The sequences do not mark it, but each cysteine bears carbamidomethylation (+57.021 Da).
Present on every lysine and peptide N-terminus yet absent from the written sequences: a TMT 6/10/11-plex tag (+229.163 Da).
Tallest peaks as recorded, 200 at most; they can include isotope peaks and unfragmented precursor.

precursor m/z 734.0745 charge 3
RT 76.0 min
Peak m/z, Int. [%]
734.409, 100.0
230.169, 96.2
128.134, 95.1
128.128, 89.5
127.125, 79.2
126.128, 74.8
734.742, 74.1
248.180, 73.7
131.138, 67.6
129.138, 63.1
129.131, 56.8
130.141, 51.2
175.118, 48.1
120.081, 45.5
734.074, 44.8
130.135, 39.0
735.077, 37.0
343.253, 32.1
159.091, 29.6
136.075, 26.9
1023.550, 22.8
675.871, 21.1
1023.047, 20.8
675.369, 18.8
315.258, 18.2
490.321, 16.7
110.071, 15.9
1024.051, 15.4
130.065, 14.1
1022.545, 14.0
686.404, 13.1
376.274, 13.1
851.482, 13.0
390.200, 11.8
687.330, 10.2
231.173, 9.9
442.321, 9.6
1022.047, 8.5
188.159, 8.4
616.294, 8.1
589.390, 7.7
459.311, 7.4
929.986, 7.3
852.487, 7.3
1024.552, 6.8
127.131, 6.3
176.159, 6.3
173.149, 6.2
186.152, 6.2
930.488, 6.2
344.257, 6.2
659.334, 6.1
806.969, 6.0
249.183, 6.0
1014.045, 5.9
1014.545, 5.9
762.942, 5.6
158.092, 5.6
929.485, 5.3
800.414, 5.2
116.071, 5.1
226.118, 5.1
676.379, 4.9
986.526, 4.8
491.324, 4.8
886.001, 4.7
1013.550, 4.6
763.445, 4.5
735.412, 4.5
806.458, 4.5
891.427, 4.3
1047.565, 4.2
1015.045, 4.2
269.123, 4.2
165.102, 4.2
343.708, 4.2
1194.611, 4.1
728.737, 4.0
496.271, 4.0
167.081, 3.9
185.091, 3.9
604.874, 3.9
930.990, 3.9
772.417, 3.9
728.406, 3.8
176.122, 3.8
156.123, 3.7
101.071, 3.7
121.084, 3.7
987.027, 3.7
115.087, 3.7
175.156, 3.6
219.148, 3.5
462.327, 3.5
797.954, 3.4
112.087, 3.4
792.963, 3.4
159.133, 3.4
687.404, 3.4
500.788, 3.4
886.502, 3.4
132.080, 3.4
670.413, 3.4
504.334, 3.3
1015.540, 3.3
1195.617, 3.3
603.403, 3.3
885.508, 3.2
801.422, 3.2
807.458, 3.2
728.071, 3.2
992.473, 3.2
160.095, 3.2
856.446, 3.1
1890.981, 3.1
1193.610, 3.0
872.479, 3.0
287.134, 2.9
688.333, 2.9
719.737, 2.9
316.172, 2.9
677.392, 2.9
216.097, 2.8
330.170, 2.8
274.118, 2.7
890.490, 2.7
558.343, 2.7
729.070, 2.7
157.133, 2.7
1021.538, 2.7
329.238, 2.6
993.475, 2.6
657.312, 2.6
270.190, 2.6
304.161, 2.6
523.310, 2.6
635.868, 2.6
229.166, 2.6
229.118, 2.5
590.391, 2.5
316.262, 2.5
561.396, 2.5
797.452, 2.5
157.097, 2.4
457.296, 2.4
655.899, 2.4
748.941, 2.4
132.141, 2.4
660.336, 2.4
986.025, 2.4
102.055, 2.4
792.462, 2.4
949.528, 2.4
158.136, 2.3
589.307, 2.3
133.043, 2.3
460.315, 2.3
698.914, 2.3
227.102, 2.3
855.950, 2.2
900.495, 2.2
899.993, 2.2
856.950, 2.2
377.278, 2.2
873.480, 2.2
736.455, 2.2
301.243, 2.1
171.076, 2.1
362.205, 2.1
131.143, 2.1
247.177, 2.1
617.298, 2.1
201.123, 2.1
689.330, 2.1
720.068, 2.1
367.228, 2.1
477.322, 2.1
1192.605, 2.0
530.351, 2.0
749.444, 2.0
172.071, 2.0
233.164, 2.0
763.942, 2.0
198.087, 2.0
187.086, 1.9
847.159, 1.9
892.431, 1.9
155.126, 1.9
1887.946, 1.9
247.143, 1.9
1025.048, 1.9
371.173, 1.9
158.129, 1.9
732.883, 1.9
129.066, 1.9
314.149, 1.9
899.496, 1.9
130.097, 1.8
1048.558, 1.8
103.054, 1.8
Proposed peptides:
  LFVFDKTSQSWVER (99%)
Mods: only the fixed ones | Precursor error: -3.5 ppm | Backbone bonds with an ion: 13 of 13 | Observed mass: 2199.202 Da
Fragment annotation: 175.118 is y1+, 304.161 is y2+, 589.307 is y4+, 891.427 is y7+, 992.473 is y8+, 675.369 is y9++, 855.950 is y12++, 929.485 is y13++, 343.253 is b1+, 490.321 is b2+, 589.390 is b3+, 736.455 is b4+, 851.482 is b5+, 604.874 is b6++, 698.914 is b8++, 762.942 is b9++, 806.458 is b10++, 899.496 is b11++, 1013.550 is b13++, 158.092 is y1-NH3+, 287.134 is y2-NH3+, 797.452 is b10-H2O++, 890.490 is b11-H2O++, 315.258 is a1+, 462.327 is a2+, 561.396 is a3+, 728.071 is precursor-H2O+++, 734.074 is precursor+++, 101.071 is immonium Q, 102.055 is immonium E, 112.087 is immonium R-NH3, 120.081 is immonium F, 159.091 is immonium W, 230.169 is intact tag, 126.128 is tag reporter, 127.125 is tag reporter, 127.131 is tag reporter, 128.128 is tag reporter, 128.134 is tag reporter, 129.131 is tag reporter, 129.138 is tag reporter, 130.135 is tag reporter, 130.141 is tag reporter, 131.138 is tag reporter, 131.143 is tag reporter, 121.084 is immonium F isotope, 132.141 is tag reporter isotope, 160.095 is immonium W isotope, 176.122 is y1+ isotope, 231.173 is intact tag isotope, 316.262 is a1+ isotope, 344.257 is b1+ isotope, 491.324 is b2+ isotope, 590.391 is b3+ isotope, 675.871 is y9++ isotope, 676.379 is y9++ 2nd isotope, 728.406 is precursor-H2O+++ isotope, 728.737 is precursor-H2O+++ 2nd isotope, 729.070 is precursor-H2O+++ 3rd isotope, 734.409 is precursor+++ isotope, 734.742 is precursor+++ 2nd isotope, 735.077 is precursor+++ 3rd isotope, 763.445 is b9++ isotope, 763.942 is b9++ 2nd isotope, 797.954 is b10-H2O++ isotope, 852.487 is b5+ isotope, 856.446 is y12++ isotope, 856.950 is y12++ 2nd isotope, 892.431 is y7+ isotope, 899.993 is b11++ isotope, 900.495 is b11++ 2nd isotope, 929.986 is y13++ isotope, 930.488 is y13++ 2nd isotope, 930.990 is y13++ 3rd isotope, 993.475 is y8+ isotope, 1014.045 is b13++ isotope, 1014.545 is b13++ 2nd isotope, 1015.045 is b13++ 3rd isotope

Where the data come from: Source species: Mus musculus. Sample details: material: CD4+ T cell blasts; extract: streptavidin affinity purification; mixed: p110δ-AviTag vs control pull-down, unstimulated vs TCR-stimulated. Cleavage enzyme: trypsin. Fragmentation by HCD; spectra measured on Q Exactive Plus.